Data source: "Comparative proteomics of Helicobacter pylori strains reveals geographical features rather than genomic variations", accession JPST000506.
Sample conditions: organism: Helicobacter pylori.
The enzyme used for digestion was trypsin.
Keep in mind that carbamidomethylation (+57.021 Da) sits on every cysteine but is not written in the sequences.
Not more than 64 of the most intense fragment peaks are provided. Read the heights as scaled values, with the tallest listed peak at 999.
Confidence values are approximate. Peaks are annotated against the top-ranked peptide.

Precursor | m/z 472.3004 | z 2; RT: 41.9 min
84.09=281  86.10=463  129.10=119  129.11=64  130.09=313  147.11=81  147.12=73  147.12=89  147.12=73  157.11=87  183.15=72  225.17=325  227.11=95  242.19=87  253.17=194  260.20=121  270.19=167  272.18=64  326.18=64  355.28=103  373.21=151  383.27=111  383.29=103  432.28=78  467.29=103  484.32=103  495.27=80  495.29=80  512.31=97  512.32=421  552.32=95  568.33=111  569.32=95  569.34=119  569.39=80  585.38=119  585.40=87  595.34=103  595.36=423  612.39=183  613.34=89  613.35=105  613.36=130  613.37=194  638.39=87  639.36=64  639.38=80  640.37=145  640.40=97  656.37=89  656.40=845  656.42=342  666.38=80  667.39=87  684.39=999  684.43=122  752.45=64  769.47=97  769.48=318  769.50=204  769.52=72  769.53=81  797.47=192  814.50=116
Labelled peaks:
147.11: y1+ +K
260.20: y2+ +I
432.28: y4+ +TA
270.19: b2+ +RL
383.27: b3+ +L
512.32: b4+ +E
613.37: b5+ +T
684.39: b6+ +A
129.10: y1-H2O+
656.40: y6-H2O+
769.48: y7-H2O+
253.17: b2-NH3+
495.29: b4-NH3+
595.36: b5-H2O+
666.38: b6-H2O+
667.39: b6-NH3+
129.11: a1+
242.19: a2+
355.28: a3+
585.38: a5+
First choice: RLLETAIK
Match confidence: 99%
Molecular formula: C42H78N12O12
Mass error: +0.0 ppm
Intensity explained: 45%
Bond coverage: 6 of 7
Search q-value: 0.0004
Observed mass: 942.586 Da
Order taken from the database: R1-L2